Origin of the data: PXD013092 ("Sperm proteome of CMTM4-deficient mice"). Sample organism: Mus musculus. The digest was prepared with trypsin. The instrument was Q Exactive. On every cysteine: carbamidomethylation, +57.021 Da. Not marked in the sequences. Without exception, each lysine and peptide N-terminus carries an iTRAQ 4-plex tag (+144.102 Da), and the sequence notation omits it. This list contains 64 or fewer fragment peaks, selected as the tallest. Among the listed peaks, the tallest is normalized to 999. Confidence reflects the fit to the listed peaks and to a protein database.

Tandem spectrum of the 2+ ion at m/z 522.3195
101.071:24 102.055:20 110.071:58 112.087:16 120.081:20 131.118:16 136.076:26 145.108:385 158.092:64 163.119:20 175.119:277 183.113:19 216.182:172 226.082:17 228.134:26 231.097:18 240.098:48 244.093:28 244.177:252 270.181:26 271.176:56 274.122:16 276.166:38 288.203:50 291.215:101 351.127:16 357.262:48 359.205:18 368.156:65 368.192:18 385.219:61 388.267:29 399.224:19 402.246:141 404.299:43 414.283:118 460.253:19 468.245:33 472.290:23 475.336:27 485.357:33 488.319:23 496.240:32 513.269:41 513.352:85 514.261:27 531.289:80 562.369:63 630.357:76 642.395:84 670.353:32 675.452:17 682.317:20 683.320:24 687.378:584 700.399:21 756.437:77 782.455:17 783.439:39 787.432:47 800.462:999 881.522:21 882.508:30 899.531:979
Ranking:
1. VIGVENLR (almost certain)
Modifications: only the fixed ones
Elemental formula: C43[13C]3H82N13[15N]O13
Cleavages seen: 7 of 7
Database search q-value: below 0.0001
Protein match: Choline dehydrogenase, mitochondrial (Chdh, Q8BJ64)
Organism: Mus musculus
Order not fixed by the main ion series: none
Peak labels: 102.055: imm E | 112.087: imm R-NH3 | 145.108: tag ion | 158.092: y1-NH3 | 175.119: y1 | 216.182: a1 | 226.082: EN-H2O internal | 228.134: NL internal | 244.093: EN internal | 244.177: b1 | 270.181: IGV internal | 271.176: y2-NH3 | 288.203: y2 | 357.262: b2 | 385.219: y3-NH3 | 399.224: IGVE internal | 402.246: y3 | 414.283: b3 | 485.357: a4 | 513.352: b4 | 514.261: y4-NH3 | 531.289: y4 | 630.357: y5 | 642.395: b5 | 670.353: y6-NH3 | 687.378: y6 | 756.437: b6 | 782.455: y7-H2O | 783.439: y7-NH3 | 800.462: y7